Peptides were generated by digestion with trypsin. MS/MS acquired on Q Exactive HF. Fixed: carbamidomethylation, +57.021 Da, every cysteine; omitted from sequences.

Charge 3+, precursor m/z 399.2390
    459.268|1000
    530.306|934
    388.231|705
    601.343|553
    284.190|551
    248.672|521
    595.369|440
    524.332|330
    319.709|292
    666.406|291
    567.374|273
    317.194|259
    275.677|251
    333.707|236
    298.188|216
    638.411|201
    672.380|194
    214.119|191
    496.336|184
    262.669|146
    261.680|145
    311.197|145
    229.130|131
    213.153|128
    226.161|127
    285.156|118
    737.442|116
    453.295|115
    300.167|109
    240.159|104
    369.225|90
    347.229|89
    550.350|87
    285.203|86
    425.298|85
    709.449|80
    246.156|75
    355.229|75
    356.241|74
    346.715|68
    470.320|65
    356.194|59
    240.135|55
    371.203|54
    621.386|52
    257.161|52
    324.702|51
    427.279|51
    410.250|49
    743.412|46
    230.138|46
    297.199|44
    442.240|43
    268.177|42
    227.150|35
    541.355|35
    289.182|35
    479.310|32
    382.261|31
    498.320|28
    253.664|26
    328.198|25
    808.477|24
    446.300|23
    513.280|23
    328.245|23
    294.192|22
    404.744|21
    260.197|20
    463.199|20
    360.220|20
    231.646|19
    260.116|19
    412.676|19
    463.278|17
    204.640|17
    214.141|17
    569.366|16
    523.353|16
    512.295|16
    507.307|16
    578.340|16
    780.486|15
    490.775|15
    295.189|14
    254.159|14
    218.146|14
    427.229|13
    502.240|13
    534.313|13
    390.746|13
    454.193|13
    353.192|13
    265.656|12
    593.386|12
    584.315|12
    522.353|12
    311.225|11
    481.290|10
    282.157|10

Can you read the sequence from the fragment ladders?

Precursor: m/z 399.2390; charge: 3+; neutral mass: 1194.695 Da.

y series, read from the C-terminus, beginning at water plus a proton (19.018):
y2 246.156: +227.138 = tentatively A + R, or L/I + N, or Q + V, order unknown
y3 317.194: +71.038 = A
y4 388.231: +71.037 = A
y5 459.268: +71.037 = A
y6 530.306: +71.038 = A
y7 601.343: +71.037 = A
y8 672.380: +71.037 = A
y9 743.412: +71.032 = A
Mass difference, last y ion to MH+: 452.29 = a stretch of undetermined residues

We read the b series from the N-terminus, starting from a proton (1.007):
b2 285.203: +284.196 = tentatively K + R, order unknown
b3 382.261: +97.058 = P
b4 453.295: +71.034 = A
b5 524.332: +71.037 = A
b6 595.369: +71.037 = A
b7 666.406: +71.037 = A
b8 737.442: +71.036 = A
b9 808.477: +71.035 = A

Reading, N- to C-terminus: <284.196>PAAAAAAAA<227.138> (unresolved stretches are given as masses).

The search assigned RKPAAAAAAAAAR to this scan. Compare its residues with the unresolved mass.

RK weighs 284.196, for the gap of 284.196.
AR weighs 227.138, for the gap of 227.138.
Peptide mass: 1194.695 Da (calculated).

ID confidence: 99%
Peak annotations: 214.119 (int AAA), 218.146 (b4-H2O 2+), 227.150 (b4 2+), 229.130 (y2-NH3), 230.138 (y5 2+), 240.135 (int PAA), 246.156 (y2), 253.664 (b5-H2O 2+), 254.159 (b5-NH3 2+), 262.669 (b5 2+), 265.656 (y6 2+), 268.177 (b2-NH3), 285.156 (int AAAA), 285.203 (b2), 289.182 (b6-H2O 2+), 298.188 (b6 2+), 300.167 (y3-NH3), 317.194 (y3), 324.702 (b7-H2O 2+), 333.707 (b7 2+), 360.220 (b8-H2O 2+), 369.225 (b8 2+), 371.203 (y4-NH3), 382.261 (b3), 388.231 (y4), 404.744 (b9 2+), 425.298 (a4), 442.240 (y5-NH3), 453.295 (b4), 459.268 (y5), 496.336 (a5), 507.307 (b5-NH3), 513.280 (y6-NH3), 524.332 (b5), 530.306 (y6), 567.374 (a6), 578.340 (b6-NH3), 584.315 (y7-NH3), 595.369 (b6), 601.343 (y7), 638.411 (a7), 666.406 (b7), 672.380 (y8), 709.449 (a8), 737.442 (b8), 743.412 (y9), 780.486 (a9), 808.477 (b9)